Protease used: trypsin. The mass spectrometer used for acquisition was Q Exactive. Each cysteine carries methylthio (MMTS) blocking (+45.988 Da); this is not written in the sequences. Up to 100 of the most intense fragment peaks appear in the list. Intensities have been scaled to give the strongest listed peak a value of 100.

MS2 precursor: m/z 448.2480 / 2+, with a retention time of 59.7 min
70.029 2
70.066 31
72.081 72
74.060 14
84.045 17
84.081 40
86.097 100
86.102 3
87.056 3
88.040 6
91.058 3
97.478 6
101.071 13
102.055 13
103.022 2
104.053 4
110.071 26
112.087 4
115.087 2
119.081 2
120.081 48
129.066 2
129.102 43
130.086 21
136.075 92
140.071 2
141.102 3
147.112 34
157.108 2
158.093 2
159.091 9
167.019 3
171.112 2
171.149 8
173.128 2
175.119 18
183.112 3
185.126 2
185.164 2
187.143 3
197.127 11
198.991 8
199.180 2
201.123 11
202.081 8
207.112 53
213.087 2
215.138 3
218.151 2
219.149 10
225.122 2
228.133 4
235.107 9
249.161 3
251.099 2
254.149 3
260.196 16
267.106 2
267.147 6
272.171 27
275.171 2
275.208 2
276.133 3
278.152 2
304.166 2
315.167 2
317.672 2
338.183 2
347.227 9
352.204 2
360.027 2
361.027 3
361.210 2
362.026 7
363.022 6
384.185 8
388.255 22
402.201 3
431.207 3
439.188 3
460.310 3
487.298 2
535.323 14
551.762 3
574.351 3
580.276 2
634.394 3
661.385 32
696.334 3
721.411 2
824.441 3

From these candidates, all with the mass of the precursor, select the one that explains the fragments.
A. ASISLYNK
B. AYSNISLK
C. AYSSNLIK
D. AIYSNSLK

Which one? B, AYSNISLK.

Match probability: 0.99
Ions assigned:
ion	m/z
imm K-NH3	84.08
imm L/I	86.10
imm N	87.06
y1-H2O	129.10
y1-NH3	130.09
imm Y	136.08
y1	147.11
a2	207.11
b2	235.11
y2	260.20
int SNI	315.17
y3	347.23
y4	460.31
y5	574.35
y6	661.39
y7	824.44